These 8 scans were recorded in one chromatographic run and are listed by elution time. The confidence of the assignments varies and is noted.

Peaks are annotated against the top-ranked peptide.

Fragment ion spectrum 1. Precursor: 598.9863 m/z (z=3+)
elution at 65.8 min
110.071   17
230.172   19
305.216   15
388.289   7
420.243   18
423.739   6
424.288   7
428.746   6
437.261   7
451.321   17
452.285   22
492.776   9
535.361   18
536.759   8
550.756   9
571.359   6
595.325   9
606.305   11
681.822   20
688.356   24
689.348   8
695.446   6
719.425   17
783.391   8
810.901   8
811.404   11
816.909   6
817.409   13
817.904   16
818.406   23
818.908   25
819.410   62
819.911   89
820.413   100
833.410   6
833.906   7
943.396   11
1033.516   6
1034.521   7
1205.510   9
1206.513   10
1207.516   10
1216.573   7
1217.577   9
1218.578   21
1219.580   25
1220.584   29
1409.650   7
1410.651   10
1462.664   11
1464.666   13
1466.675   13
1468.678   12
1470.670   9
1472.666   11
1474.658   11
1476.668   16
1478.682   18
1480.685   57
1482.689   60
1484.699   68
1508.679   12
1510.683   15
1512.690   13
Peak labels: {"y1 +K(+304.21)": 451.321, "y3 +LM": 695.446, "y4++ +E(+21.98)": 423.739, "y7++ +TLE": 595.325, "y9++ +GE": 688.356, "b1 +(+304.21)-D": 420.243, "b3 +GE": 606.305, "b4-H2O": 689.348, "tag ion": 305.216}
Proposed sequence: (+304.21)-DGETLEELMK(+304.21) with a sodium ion in place of a proton (+21.982 Da); the site is not settled, probability 40%

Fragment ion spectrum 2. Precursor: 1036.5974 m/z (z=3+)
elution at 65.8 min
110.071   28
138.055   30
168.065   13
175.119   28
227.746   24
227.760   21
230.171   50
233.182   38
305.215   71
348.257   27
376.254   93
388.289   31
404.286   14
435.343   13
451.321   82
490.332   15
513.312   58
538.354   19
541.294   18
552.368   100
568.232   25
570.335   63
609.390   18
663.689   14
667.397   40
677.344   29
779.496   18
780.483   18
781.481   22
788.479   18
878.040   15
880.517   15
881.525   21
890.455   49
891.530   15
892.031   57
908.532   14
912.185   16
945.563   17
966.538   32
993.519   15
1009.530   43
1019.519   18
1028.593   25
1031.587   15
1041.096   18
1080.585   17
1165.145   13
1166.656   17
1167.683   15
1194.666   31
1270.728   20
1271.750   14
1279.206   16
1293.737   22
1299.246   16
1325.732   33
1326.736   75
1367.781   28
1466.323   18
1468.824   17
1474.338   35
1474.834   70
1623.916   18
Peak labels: {"y1 +K(+304.21)": 451.321, "y2 +T": 552.368, "y4 +ID": 780.483, "y5 +T": 881.525, "y6 +F": 1028.593, "y9 +PAE": 1325.732, "b1 +(+304.21)-A": 376.254, "b2 +H": 513.312, "b3 +G": 570.335, "b4 +P": 667.397, "b7 +GLE": 966.538, "b9 +GG": 1080.585, "b13++": 891.530, "b16-NH3++": 1031.587, "a1": 348.257, "H immonium": 110.071, "tag ion": 305.215, "y4 13C": 781.481, "b13++ 13C": 892.031, "y9 13C": 1326.736}
Proposed sequence: (+304.21)-AHGPGLEGGLVGK(+304.21)PAEFTIDTK(+304.21) picked at isotope +1, probability 99%

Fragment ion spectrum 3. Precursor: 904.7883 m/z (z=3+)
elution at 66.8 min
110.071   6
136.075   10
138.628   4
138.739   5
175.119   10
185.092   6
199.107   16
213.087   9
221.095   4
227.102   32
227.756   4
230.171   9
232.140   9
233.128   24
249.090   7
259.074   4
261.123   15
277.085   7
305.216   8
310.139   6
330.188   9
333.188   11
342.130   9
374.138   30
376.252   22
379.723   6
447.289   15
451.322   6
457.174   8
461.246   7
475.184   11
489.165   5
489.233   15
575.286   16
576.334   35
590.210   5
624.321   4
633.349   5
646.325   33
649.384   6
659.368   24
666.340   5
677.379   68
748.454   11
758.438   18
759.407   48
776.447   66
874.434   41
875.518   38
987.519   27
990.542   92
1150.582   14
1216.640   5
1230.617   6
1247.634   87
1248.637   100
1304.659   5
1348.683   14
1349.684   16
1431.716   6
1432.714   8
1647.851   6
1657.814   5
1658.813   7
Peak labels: {"y1 +R": 175.119, "y2 +G": 232.140, "y3 +T": 333.188, "y4 +Q": 461.246, "y5 +N": 575.286, "y6 +A": 646.325, "y7 +I": 759.407, "y8 +D": 874.434, "y9 +L": 987.519, "y10 +Y": 1150.582, "y11 +P": 1247.634, "y11++": 624.321, "y12 +T": 1348.683, "b1 +(+304.21)-A": 376.252, "b2 +A": 447.289, "b3 +E": 576.334, "b4 +T": 677.379, "b5 +V": 776.447, "b6 +V": 875.518, "b7 +D": 990.542, "b9 +PE": 1216.640, "y11-NH3": 1230.617, "y13-CH4SO": 1431.716, "y15-CH4SO": 1657.814, "b4-H2O": 659.368, "b5-H2O": 758.438, "a4": 649.384, "a5": 748.454, "internal DP-CO": 185.092, "internal TP": 199.107, "internal DP": 213.087, "internal M(+15.99)T-CO": 221.095, "internal PE": 227.102, "internal PY-CO": 233.128, "internal M(+15.99)T": 249.090, "internal EM(+15.99)-H2O": 259.074, "internal PY": 261.123, "internal EM(+15.99)": 277.085, "internal DPE": 342.130, "internal PEM(+15.99)": 374.138, "internal PEM(+15.99)T": 475.184, "internal DPEM(+15.99)": 489.165, "internal PYLD": 489.233, "Y immonium": 136.075, "tag ion": 305.216, "y11 13C": 1248.637, "y12 13C": 1349.684, "y13-CH4SO 13C": 1432.714, "y15-CH4SO 13C": 1658.813}
Proposed sequence: (+304.21)-AAETVVDPEM(+15.99)TPYLDIANQTGR picked at isotope +1, probability 99%

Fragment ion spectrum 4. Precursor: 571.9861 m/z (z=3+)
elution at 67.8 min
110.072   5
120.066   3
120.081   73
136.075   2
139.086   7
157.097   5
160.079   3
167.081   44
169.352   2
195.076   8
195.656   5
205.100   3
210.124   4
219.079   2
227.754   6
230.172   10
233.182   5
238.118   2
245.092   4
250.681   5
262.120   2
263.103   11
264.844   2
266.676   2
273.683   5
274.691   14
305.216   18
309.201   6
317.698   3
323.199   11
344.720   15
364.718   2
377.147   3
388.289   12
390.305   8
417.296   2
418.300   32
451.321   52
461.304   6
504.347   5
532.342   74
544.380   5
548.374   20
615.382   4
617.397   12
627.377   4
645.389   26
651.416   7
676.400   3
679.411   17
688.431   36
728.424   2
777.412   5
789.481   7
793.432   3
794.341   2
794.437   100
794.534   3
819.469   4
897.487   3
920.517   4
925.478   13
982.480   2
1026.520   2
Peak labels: {"y1 +K(+304.21)": 451.321, "y2 +P": 548.374, "y2++": 274.691, "y3 +S(-18.01)": 617.397, "y3++": 309.201, "y4 +A": 688.431, "y4++": 344.720, "y5 +T": 789.481, "y6 +M": 920.517, "b1 +(+304.21)-L": 418.300, "b2 +N": 532.342, "b3 +F": 679.411, "b4 +D": 794.437, "b5 +M": 925.478, "b6 +T": 1026.520, "b4-NH3": 777.412, "a1": 390.305, "a2": 504.347, "a3": 651.416, "a5": 897.487, "internal S(-18.01)P-CO": 139.086, "internal S(-18.01)P": 167.081, "internal AS(-18.01)P": 238.118, "internal NF": 262.120, "internal FD": 263.103, "internal NFD": 377.147, "F immonium": 120.081, "tag ion": 305.216}
Proposed sequence: (+304.21)-LNFDMTAS(-18.01)PK(+304.21), probability 90%

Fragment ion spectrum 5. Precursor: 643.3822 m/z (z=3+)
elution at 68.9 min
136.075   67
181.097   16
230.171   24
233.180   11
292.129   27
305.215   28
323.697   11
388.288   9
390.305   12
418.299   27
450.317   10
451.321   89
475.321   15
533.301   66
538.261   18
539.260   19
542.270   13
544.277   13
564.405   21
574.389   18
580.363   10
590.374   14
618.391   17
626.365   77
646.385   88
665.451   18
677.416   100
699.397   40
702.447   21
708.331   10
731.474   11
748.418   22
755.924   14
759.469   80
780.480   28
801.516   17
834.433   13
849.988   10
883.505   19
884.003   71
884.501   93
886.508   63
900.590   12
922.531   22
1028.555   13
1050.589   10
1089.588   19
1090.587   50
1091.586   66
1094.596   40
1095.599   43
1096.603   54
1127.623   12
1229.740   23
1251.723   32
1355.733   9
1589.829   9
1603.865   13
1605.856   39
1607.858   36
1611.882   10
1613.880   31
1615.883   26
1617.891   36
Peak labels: {"y1 +K(+304.21)": 451.321, "y2 +E": 580.363, "y3 +P": 677.416, "y6 +ITD(+21.98)": 1028.555, "y7 +V": 1127.623, "y11++": 755.924, "b1 +(+304.21)-L": 418.299, "b2 +G": 475.321, "b3 +V": 574.389, "b4 +Q": 702.447, "b5 +V": 801.516, "b6 +V": 900.590, "b9 +ITD(+21.98)": 1251.723, "a1": 390.305, "tag ion": 305.215}
Proposed sequence: (+304.21)-LGVQVVITDPEK(+304.21) and a sodium ion in place of a proton (+21.982 Da), position not fixed by the fragments, probability 90%

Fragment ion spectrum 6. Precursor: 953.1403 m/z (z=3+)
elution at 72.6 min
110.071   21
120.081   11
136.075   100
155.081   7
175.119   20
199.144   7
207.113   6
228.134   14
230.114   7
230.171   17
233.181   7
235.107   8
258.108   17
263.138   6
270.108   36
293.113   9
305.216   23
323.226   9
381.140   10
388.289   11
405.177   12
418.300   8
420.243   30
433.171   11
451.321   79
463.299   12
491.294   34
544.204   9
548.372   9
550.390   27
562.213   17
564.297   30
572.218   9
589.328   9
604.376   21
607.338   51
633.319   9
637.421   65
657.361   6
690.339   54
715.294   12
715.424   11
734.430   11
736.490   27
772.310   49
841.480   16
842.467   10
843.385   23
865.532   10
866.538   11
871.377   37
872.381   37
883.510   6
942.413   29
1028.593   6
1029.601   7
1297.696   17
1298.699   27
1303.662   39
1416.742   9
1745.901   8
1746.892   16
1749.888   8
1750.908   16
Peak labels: {"y1 +K(+304.21)": 451.321, "y2 +V": 550.390, "y3 +S": 637.421, "y4 +V": 736.490, "y5 +E": 865.532, "y6 +Y": 1028.593, "y9 +PGD": 1297.696, "b1 +(+304.21)-D": 420.243, "b3 +GS": 564.297, "b4 +C(+47.98)": 715.294, "b5 +G": 772.310, "b6 +V": 871.377, "b7 +A": 942.413, "a6": 843.385, "internal PG": 155.081, "internal VV": 199.144, "internal AY-CO": 207.113, "internal VQ": 228.134, "internal QE-CO": 230.114, "internal AY": 235.107, "internal QE": 258.108, "internal YV": 263.138, "internal PGD": 270.108, "internal YE": 293.113, "internal PGDY": 433.171, "internal PGDYE": 562.213, "Y immonium": 136.075, "tag ion": 305.216, "b6 13C": 872.381, "y6 13C": 1029.601, "y9 13C": 1298.699}
Proposed sequence: (+304.21)-DGSC(+47.98)GVAYVVQEPGDYEVSVK(+304.21), probability 90%

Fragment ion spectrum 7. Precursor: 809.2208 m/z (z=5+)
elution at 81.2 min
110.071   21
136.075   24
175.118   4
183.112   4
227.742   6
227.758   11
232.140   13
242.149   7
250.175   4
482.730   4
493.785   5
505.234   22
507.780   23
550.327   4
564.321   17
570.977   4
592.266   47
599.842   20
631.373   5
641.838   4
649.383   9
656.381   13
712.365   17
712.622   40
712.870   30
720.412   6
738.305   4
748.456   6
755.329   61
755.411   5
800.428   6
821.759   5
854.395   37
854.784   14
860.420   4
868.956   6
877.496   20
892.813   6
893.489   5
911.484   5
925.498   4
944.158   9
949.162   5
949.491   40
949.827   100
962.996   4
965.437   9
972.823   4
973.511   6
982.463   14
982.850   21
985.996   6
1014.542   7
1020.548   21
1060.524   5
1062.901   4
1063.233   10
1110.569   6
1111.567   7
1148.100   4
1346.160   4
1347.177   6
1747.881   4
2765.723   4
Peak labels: {"y1 +R": 175.118, "y2 +G": 232.140, "y5 +GSE": 505.234, "y6 +S": 592.266, "y7 +Y": 755.329, "y8 +V": 854.395, "y9 +Q": 982.463, "b4": 649.383, "b5 +V": 748.456, "b6 +E": 877.496, "b7 +H": 1014.542, "b7++": 507.780, "b8++ +L": 564.321, "b9++ +A": 599.842, "b10++ +I": 656.381, "b11++ +Q": 720.412, "b12++ +C(+57.02)": 800.428, "b13++ +H": 868.956, "b23+++": 949.491, "b26+++ +VLQ": 1062.901, "y7-NH3": 738.305, "y9-NH3": 965.437, "y9-H2O++": 482.730, "b4-H2O": 631.373, "b16-H2O++": 1060.524, "internal IQ": 242.149, "H immonium": 110.071, "Y immonium": 136.075, "b23+++ 13C": 949.827, "b26+++ 13C": 1063.233}
Proposed sequence: (+304.21)-AATTVEHLAIQC(+57.02)HWSQRPAVIGDVLQVYSGSEGR picked at isotope +2, probability 90% or (+304.21)-AATTVEHLAIQC(+57.02)HWSQ(+0.98)RPAVIGDVLQVYSGSEGR picked at isotope +1, probability 5%

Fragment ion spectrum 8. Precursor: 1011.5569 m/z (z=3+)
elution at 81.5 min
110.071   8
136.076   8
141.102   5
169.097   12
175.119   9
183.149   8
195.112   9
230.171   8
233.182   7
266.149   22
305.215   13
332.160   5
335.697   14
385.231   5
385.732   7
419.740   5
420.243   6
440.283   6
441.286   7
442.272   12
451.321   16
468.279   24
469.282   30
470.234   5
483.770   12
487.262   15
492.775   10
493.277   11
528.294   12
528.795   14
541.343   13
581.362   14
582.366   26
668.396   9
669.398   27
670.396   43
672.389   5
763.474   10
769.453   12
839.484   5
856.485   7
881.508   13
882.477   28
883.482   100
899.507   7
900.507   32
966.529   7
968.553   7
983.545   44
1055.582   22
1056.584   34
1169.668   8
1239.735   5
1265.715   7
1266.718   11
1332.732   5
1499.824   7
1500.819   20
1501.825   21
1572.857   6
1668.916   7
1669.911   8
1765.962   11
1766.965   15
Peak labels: {"y1 +R": 175.119, "y10": 1056.584, "y10++": 528.795, "y11 +L": 1169.668, "y12 +Y": 1332.732, "y14 +PA": 1500.819, "y16 +PA": 1668.916, "y17 +P": 1765.962, "y17++": 883.482, "b1 +(+304.21)-H": 442.272, "b2 +V": 541.343, "b3 +E": 670.396, "b3++": 335.697, "b4 +V": 769.453, "b4++": 385.231, "b5 +S": 856.485, "b6++ +Q": 492.775, "b7 +A": 1055.582, "b7++": 528.294, "b9 +PL": 1265.715, "y4-H2O": 470.234, "b5-H2O++": 419.740, "b6-H2O": 966.529, "b6-H2O++": 483.770, "internal AP-CO": 141.102, "internal AP": 169.097, "internal PP": 195.112, "internal PPA": 266.149, "internal PAY": 332.160, "H immonium": 110.071, "Y immonium": 136.076, "tag ion": 305.215, "b4++ 13C": 385.732, "b5-H2O++ 13C": 420.243, "b6++ 13C": 493.277, "b9 13C": 1266.718, "y14 13C": 1501.825, "y16 13C": 1669.911, "y17 13C": 1766.965}
Proposed sequence: (+304.21)-HVEVSQAPLPPAPAYLSSPLALPSQ(+0.98)R picked at isotope +2, probability 90%

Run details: Taxon: Homo sapiens. The digesting enzyme was trypsin. Fragmentation was carried out by HCD.